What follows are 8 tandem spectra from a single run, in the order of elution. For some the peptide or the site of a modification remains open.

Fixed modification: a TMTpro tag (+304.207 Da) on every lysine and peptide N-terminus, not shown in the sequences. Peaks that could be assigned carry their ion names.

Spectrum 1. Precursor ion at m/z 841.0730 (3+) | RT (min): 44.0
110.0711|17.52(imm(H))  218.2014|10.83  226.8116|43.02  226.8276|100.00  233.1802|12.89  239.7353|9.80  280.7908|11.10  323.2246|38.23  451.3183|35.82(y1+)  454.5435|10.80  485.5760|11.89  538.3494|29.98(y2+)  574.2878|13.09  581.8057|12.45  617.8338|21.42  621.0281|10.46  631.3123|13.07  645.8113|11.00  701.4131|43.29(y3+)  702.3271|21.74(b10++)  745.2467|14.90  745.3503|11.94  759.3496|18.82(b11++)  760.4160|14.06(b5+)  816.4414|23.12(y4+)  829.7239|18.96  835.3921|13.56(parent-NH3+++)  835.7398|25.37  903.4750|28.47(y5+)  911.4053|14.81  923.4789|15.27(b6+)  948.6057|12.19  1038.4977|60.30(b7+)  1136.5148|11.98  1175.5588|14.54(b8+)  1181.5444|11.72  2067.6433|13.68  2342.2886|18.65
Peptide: GN[Ammonia-loss]TSLYDHNNNTSDYSK 0.70

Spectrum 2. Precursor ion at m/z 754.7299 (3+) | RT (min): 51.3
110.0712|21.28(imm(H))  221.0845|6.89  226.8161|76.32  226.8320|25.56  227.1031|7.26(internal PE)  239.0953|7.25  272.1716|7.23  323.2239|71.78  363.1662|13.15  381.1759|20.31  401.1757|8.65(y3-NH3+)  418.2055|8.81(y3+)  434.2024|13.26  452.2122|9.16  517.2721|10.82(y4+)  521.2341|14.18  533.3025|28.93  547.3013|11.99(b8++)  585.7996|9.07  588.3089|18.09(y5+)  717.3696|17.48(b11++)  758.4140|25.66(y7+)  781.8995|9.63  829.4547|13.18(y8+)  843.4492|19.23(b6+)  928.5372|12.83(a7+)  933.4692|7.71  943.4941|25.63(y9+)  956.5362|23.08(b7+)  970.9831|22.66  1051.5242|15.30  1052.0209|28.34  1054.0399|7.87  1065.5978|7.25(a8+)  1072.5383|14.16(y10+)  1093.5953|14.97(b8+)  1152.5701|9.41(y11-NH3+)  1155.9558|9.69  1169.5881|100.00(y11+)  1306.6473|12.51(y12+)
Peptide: Q[Ammonia-loss]PATASLHPENAGIAVNER 0.65

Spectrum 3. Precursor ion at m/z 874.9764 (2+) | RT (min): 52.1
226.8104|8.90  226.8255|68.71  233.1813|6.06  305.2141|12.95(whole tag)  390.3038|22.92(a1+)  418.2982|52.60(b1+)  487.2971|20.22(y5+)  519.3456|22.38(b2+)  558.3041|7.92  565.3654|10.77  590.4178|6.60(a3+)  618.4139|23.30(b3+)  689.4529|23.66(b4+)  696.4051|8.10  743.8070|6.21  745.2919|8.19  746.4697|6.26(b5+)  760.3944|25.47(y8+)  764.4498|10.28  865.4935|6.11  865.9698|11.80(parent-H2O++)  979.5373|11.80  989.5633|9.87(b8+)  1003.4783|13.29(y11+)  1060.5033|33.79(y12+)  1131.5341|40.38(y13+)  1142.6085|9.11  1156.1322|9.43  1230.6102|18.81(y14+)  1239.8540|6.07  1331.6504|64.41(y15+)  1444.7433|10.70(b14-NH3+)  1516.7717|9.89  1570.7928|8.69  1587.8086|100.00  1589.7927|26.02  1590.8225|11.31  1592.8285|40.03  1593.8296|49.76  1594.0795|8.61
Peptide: ITVAGGGESGQ[Deamidated]AGAIR 0.85
Mods: deamidation on Q11 | Elemental formula: C67[13C]7H126N20[15N]2O26 | Monoisotopic mass: 1747.9389 Da | Explained intensity: 49% | Protein's organism: Bdellovibrio bacteriovorus | Residues the ladder does not order: G6-E8, S9-Q11, A12-R16

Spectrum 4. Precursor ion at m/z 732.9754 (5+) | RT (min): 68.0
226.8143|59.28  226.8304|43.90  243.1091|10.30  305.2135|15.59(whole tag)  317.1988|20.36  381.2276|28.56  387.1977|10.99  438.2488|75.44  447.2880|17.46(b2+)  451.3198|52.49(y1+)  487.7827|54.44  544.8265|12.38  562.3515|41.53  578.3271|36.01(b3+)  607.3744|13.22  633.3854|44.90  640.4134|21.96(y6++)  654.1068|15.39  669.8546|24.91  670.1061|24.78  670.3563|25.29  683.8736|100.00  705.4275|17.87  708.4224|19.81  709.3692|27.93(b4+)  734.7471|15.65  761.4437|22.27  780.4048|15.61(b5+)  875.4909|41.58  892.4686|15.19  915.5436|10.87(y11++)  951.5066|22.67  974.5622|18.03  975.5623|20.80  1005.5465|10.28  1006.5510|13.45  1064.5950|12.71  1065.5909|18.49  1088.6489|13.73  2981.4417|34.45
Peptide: AAMMASSEGGM[Oxidation]DIEEVAEHNPDAIKK picked at isotope +1 0.90
Mods: oxidation on M11 | Elemental formula: C136[13C]21H258N34[15N]6O52S3 | Monoisotopic mass: 3658.8463 Da | Explained intensity: 18% | Protein's organism: Bdellovibrio bacteriovorus | Residues the ladder does not order: A1-A2, S6-E15, V16-N20, P21-K25

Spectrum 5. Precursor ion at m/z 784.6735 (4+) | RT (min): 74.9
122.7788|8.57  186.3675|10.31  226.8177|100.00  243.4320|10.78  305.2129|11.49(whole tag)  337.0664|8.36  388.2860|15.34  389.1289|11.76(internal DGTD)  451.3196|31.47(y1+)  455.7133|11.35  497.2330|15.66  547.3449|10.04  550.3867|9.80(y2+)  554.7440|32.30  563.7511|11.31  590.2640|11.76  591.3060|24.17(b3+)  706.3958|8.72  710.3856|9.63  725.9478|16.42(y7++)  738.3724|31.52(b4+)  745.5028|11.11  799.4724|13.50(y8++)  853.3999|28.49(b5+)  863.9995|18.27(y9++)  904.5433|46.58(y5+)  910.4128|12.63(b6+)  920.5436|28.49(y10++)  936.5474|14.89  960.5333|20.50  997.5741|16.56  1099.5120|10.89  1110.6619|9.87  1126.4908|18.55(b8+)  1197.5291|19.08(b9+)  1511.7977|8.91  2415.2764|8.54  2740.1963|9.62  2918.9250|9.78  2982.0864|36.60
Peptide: NN[Deamidated]GFDGTDAVLEFNKPEQVK 0.75; alternatively N[Deamidated]NGFDGTDAVLEFNKPEQVK 0.20

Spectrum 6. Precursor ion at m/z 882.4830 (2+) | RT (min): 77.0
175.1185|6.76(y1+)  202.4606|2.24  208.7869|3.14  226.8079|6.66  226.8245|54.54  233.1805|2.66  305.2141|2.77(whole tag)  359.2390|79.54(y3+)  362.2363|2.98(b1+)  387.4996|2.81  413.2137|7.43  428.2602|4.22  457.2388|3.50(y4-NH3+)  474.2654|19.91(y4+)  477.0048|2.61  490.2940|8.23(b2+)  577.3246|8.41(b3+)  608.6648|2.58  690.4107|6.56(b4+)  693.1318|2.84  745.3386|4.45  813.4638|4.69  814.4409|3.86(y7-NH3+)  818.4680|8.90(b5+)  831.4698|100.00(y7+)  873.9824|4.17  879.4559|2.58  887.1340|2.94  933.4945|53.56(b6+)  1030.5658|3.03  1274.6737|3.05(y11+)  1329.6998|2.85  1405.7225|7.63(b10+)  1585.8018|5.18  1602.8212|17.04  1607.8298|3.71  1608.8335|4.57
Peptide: GQSLQDPFLN[Deamidated]ALR 0.99
Mods: deamidation on N10 | Elemental formula: C72[13C]7H127N19[15N]2O24 | Monoisotopic mass: 1762.9538 Da | Explained intensity: 68% | Residues the ladder does not order: P7-L9, A11-L12

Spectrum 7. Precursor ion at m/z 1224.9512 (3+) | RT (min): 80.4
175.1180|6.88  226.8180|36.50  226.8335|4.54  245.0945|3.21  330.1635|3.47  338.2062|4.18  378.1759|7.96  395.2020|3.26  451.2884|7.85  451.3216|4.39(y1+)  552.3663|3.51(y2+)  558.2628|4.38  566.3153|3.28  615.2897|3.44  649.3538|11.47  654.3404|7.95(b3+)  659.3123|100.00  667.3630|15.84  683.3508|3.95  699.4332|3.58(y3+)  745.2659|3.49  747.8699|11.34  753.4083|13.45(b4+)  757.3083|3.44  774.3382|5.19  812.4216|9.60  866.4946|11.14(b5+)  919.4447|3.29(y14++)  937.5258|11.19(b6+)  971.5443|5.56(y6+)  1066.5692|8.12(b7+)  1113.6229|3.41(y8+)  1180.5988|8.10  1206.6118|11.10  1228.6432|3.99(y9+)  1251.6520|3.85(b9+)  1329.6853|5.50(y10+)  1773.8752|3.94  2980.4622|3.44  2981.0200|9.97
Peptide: DAYVLAEGQNELQVPM[Oxidation]TYTDAAGNTFTK picked at isotope +1 0.95; alternatively DAYVLAEGQNELQVP[Oxidation]MTYTDAAGNTFTK picked at isotope +1 0.05
Mods: oxidation on M16 | Elemental formula: C149[13C]14H253N35[15N]4O54S | Monoisotopic mass: 3670.8322 Da | Explained intensity: 23% | Residues the ladder does not order: D1-Y3, G8-Q9, N10-V14, P15-Y18, G23-T25

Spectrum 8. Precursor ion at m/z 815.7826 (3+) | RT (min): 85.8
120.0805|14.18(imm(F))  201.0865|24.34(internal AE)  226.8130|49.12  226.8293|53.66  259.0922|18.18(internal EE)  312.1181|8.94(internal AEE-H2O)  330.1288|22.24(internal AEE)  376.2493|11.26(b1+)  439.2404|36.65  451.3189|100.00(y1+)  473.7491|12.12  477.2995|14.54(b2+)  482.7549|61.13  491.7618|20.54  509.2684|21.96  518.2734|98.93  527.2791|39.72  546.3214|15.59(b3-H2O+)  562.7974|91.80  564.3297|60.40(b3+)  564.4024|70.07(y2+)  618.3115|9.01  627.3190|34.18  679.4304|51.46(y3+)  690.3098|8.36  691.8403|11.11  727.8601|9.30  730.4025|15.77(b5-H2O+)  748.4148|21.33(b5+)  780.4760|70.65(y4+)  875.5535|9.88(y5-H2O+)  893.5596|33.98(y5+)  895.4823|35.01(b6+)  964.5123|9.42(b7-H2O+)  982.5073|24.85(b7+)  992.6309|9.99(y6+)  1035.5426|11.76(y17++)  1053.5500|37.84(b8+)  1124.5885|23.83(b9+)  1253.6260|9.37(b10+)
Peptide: ATSPSFSAAEEAVLTDIK 0.99
Mods: only the fixed ones | Elemental formula: C96[13C]14H179N21[15N]4O36 | Monoisotopic mass: 2444.3296 Da | Explained intensity: 57% | Protein's organism: Bdellovibrio bacteriovorus | Residues the ladder does not order: P4-S5, E11-A12

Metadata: Cleaved with trypsin. The peptides were measured on Orbitrap Fusion Lumos.